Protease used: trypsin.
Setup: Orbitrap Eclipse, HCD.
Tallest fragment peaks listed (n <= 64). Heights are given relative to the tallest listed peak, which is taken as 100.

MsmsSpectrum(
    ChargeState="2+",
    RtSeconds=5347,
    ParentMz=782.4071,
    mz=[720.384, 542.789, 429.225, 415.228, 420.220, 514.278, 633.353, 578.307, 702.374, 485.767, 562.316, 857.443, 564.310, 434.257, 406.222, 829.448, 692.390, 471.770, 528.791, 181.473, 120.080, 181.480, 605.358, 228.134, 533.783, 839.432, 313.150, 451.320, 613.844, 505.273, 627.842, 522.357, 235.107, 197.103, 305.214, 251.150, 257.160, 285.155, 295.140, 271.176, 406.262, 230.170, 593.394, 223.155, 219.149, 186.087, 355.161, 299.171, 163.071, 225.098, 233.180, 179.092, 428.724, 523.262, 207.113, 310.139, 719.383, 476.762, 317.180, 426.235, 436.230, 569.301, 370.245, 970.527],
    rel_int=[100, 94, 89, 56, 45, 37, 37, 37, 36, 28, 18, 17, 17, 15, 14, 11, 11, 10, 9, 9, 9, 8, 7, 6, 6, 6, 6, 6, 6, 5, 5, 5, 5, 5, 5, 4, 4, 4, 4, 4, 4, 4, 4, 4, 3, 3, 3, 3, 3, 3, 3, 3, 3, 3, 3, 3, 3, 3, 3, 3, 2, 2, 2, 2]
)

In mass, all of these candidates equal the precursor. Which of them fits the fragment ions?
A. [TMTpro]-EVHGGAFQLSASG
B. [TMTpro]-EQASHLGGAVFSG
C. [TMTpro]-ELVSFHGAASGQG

It's B: [TMTpro]-EQASHLGGAVFSG.

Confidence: 0.99
Marked peaks:
- 120.080: imm F
- 163.071: y2
- 186.087: GGA internal
- 197.103: SH-CO internal
- 207.113: FS-CO internal
- 223.155: HL-CO internal
- 225.098: SH internal
- 228.134: LGG internal
- 235.107: FS internal
- 251.150: HL internal
- 285.155: GGAV internal
- 299.171: LGGA internal
- 305.214: cleaved tag
- 310.139: y3
- 406.262: a1
- 434.257: b1
- 476.762: b6-H2O²⁺
- 485.767: b6²⁺
- 505.273: b7-H2O²⁺
- 514.278: b7²⁺
- 533.783: b8-H2O²⁺
- 542.789: b8²⁺
- 562.316: b2
- 569.301: b9-H2O²⁺
- 578.307: b9²⁺
- 605.358: a3
- 627.842: b10²⁺
- 633.353: b3
- 692.390: a4
- 702.374: b4-H2O
- 720.384: b4
- 829.448: a5
- 839.432: b5-H2O
- 857.443: b5
- 970.527: b6